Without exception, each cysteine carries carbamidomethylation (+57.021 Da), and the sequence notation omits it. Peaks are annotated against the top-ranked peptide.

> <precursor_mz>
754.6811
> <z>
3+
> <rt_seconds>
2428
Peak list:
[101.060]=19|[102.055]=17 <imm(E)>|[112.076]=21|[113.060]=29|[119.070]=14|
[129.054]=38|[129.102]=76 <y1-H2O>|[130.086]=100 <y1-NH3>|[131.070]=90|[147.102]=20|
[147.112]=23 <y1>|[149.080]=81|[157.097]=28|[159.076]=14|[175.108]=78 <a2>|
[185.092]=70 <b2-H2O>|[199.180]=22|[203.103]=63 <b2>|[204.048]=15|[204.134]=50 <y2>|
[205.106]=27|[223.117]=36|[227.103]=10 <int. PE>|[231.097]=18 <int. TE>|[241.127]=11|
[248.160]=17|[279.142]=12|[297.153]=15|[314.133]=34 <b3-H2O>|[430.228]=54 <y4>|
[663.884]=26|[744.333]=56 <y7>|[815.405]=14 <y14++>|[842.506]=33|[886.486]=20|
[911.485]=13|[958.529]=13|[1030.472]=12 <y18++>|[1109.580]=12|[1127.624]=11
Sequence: TTEADDPFKDRELPGCPEGK
Estimated probability: 90%
Next best: none found
PTMs: only the fixed ones | Molecular formula: C95H148N26O36S | Backbone bonds with an ion: 6 of 19 | Organism: Homo sapiens | Precursor neutral mass: 2261.021 Da | Order not fixed by the main ion series: E3-D6, P7-L13, P14-C16, P17-E18

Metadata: The sample comes from Homo sapiens. Conditions of this sample: material: cultured cells incubated with human plasma; treatment: human plasma and biotin (TurboID proximity labeling); extract: streptavidin pull-down of biotinylated proteins. Enzyme: trypsin. Spectra were recorded on Q Exactive using HCD fragmentation.